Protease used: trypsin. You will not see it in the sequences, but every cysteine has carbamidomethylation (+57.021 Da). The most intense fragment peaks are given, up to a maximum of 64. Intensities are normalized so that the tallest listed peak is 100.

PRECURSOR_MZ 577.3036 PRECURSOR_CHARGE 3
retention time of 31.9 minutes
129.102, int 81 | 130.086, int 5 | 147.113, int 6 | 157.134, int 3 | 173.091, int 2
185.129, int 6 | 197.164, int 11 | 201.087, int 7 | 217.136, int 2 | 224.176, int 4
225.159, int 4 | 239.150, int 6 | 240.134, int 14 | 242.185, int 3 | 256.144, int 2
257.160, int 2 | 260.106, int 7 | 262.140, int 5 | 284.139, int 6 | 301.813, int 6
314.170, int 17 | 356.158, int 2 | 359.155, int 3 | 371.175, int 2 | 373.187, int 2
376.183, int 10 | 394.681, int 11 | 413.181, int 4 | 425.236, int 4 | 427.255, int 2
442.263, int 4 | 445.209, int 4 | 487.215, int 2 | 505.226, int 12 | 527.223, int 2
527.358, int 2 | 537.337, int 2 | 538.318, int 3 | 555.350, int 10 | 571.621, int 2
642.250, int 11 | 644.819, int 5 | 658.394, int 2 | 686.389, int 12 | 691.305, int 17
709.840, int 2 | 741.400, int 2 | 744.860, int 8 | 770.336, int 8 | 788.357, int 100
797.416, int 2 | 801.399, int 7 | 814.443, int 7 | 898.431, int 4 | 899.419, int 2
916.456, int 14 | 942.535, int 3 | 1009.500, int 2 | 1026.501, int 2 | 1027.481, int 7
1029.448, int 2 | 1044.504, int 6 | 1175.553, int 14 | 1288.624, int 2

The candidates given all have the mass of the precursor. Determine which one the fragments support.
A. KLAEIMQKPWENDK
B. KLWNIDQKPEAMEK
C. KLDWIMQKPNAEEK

A (KLAEIMQKPWENDK). Matching the b and y ions to the spectrum gives 20 for A, 4 for B and 4 for C.

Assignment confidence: firm
Explained peaks: 129.102: y1-H2O | 130.086: y1-NH3 | 147.113: y1 | 157.134: internal LA-CO | 173.091: internal AE-CO | 185.129: internal LA | 201.087: internal AE | 224.176: b2-H2O | 225.159: b2-NH3 | 242.185: b2 | 256.144: internal PW-CO | 257.160: internal QK | 260.106: internal MQ | 262.140: y2 | 284.139: internal PW | 314.170: internal LAE | 359.155: y3-NH3 | 373.187: internal IMQ | 376.183: y3 | 394.681: y6++ | 413.181: internal PWE | 425.236: b4-NH3 | 427.255: internal LAEI | 442.263: b4 | 445.209: internal AEIM | 487.215: y4-H2O | 505.226: y4 | 527.223: internal PWEN | 527.358: a5 | 537.337: b5-H2O | 538.318: b5-NH3 | 555.350: b5 | 571.621: prec-NH3+++ | 642.250: internal PWEND | 644.819: y10++ | 658.394: a6 | 686.389: b6 | 691.305: y5 | 744.860: y12++ | 770.336: y6-H2O | 788.357: y6 | 797.416: b7-NH3 | 801.399: y13++ | 814.443: b7 | 898.431: y7-H2O | 899.419: y7-NH3 | 916.456: y7 | 942.535: b8 | 1026.501: y8-H2O | 1027.481: y8-NH3 | 1044.504: y8 | 1175.553: y9 | 1288.624: y10